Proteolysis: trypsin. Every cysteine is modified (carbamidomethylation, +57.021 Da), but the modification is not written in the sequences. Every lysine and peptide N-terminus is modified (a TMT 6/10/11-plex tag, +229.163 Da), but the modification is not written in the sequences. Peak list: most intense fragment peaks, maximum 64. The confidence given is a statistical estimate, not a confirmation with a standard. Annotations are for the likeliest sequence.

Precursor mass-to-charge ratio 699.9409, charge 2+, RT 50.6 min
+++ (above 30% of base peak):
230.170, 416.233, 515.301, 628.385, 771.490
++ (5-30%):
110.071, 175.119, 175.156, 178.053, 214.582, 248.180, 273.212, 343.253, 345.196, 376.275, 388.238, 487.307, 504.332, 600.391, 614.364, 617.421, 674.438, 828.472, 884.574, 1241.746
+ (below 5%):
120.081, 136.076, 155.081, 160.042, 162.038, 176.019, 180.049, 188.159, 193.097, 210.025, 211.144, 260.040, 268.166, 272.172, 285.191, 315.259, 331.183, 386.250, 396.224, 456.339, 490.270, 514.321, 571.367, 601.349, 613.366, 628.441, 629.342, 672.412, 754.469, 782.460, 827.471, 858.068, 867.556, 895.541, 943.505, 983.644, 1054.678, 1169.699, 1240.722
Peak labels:
376.275	y1 +K
504.332	y2 +Q
617.421	y3 +L
674.438	y4 +G
771.490	y5 +P
386.250	y5++
884.574	y6 +I
983.644	y7 +V
1054.678	y8 +A
345.196	b1 +D
416.233	b2 +A
515.301	b3 +V
628.385	b4 +I
782.460	b6 +PG
895.541	b7 +L
600.391	y3-NH3
754.469	y5-NH3
867.556	y6-NH3
388.238	a2
487.307	a3
155.081	internal PG
211.144	internal IP
268.166	internal IPG
396.224	internal PGLQ
230.170	tag ion
First choice: DAVIPGLQK
How sure: 0.99
Modifications: only the fixed ones
Calculated mass: 1397.8648 Da
Precursor mass error: +1.8 ppm
Intensity explained: 76%
Bond coverage: 8 of 8
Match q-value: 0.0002
Order taken from the database: none